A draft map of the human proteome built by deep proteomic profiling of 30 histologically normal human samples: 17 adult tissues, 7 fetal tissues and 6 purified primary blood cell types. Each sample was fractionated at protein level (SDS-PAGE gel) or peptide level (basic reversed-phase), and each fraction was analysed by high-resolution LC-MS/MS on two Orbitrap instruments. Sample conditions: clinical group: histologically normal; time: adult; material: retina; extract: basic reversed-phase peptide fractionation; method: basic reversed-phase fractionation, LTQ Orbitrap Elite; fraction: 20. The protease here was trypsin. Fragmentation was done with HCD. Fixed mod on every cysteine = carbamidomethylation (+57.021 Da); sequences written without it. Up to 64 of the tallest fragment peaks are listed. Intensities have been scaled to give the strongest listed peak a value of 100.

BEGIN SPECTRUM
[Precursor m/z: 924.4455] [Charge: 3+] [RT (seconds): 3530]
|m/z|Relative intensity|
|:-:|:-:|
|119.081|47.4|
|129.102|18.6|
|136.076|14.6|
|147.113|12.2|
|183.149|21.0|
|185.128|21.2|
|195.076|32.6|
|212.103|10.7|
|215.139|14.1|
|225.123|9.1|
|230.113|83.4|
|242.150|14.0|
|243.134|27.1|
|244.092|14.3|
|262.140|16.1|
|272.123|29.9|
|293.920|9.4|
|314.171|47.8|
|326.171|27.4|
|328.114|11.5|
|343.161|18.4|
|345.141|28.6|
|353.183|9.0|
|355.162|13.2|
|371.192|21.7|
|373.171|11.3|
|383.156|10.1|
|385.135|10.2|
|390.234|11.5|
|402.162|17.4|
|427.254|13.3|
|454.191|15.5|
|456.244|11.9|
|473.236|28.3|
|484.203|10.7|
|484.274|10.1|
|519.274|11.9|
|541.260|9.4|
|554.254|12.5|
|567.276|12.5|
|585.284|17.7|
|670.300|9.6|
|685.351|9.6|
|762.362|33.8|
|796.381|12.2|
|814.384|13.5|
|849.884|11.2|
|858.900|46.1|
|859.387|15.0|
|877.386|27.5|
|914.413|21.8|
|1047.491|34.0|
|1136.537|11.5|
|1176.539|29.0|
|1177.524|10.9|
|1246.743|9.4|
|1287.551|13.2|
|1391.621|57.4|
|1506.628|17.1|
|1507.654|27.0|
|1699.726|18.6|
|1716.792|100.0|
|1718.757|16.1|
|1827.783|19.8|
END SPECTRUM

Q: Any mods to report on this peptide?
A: Yes, the peptide carries deamidation on N13.

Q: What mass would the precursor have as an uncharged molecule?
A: 2770.315 Da, found by subtracting 1.00728 from the m/z and multiplying the difference by 3.

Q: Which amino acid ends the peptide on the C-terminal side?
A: Lysine (K)

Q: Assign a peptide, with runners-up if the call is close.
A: TQDGVALEIQPLN[+0.9840]SQEGIDNEEKDK (98%)

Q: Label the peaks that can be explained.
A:
129.102 y1-H2O
147.113 y1
185.128 internal AL
212.103 b2-H2O
215.139 internal LE-CO
225.123 internal LE-H2O
230.113 b2
242.150 internal IQ
243.134 internal LE
244.092 internal QD
262.140 y2
272.123 internal DGV
314.171 internal ALE
326.171 internal PLN[+0.9840]
328.114 b3-NH3
343.161 internal IDN
345.141 b3
353.183 internal EIQ-H2O
371.192 internal EIQ
373.171 y6-NH3++
385.135 b4-NH3
390.234 y3
402.162 b4
427.254 internal ALEI
484.203 b5-NH3
484.274 internal LEIQ
519.274 y4
541.260 internal PLN[+0.9840]SQ
554.254 b6-H2O
670.300 internal PLN[+0.9840]SQE
685.351 b7
762.362 y6
796.381 b8-H2O
858.900 y15++
859.387 y7-H2O
877.386 y7
914.413 y16-NH3++
1047.491 y9
1176.539 y10
1391.621 y12
1716.792 y15

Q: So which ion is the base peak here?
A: Ion: y15. m/z: 1716.792. Corresponds to the last 15 residues (PLNSQEGIDNEEKDK), charge 1+.

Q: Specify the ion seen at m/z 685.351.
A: The identity of the m/z 685.351 peak is b7: the first 7 residues (TQDGVAL), charge 1+.

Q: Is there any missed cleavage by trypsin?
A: 1 found, after K23.